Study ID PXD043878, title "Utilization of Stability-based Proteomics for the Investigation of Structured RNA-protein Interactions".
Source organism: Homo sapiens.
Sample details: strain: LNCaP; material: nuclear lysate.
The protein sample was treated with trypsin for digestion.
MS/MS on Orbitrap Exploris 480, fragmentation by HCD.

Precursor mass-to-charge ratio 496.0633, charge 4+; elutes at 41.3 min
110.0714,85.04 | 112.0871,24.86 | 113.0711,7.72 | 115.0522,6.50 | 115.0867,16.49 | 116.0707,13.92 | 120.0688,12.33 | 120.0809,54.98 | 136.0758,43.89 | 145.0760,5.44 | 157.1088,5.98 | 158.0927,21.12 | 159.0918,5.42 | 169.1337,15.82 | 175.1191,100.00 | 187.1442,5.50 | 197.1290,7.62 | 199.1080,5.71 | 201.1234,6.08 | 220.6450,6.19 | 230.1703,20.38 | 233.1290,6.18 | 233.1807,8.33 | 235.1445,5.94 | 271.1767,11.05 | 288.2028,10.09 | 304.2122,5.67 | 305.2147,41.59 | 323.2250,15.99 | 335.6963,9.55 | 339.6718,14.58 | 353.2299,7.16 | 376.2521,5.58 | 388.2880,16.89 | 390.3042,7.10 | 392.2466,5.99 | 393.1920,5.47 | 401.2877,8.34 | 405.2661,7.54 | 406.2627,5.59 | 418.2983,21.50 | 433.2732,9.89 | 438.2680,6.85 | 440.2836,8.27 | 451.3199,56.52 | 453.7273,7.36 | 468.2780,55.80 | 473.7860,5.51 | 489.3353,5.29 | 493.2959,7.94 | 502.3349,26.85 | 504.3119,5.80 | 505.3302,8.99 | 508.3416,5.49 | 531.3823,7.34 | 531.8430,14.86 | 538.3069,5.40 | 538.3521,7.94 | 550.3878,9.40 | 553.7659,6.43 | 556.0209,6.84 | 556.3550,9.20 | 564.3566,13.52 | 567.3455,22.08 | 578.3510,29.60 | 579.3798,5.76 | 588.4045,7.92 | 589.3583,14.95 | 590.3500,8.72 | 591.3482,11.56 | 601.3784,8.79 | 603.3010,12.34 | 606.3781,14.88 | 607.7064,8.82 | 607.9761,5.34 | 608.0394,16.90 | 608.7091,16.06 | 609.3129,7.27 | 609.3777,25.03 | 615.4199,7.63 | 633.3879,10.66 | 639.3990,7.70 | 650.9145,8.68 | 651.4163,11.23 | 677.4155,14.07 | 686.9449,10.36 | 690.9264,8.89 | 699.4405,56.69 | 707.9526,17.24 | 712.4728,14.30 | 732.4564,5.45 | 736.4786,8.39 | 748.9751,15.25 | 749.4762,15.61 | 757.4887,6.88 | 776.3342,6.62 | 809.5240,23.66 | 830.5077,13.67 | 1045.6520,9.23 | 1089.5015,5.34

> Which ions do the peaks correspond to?
ion	m/z
R-NH3 immonium	112.0871
Y immonium	136.0758
y1-H2O+	157.1088
y1-NH3+	158.0927
y1+	175.1191
y2-NH3+	271.1767
y2+	288.2028
whole tag	305.2147
internal PVR	353.2299
y3+	401.2877
y7++	405.2661
a1+	440.2836
b1+	468.2780
y4+	502.3349
y13+++	505.3302
y9++	531.8430
b2+	567.3455
b7-NH3++	578.3510
y10-NH3++	601.3784
y5+	615.4199
y11-NH3++	650.9145
y11-NH3++ M+1	651.4163
y12-NH3++	699.4405
y12++	707.9526
y6+	712.4728
y13-NH3++	748.9751
y13-NH3++ M+1	749.4762
y13++	757.4887
y7+	809.5240
y9-NH3+	1045.6520

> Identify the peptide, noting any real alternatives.
[TMTpro]-YVPVRPRPPITLLR
Match confidence: 99%

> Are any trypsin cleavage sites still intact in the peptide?
Count: 0.

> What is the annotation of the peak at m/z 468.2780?
m/z 468.2780 is due to b1+, that is, the first residue (Y), charge 1+.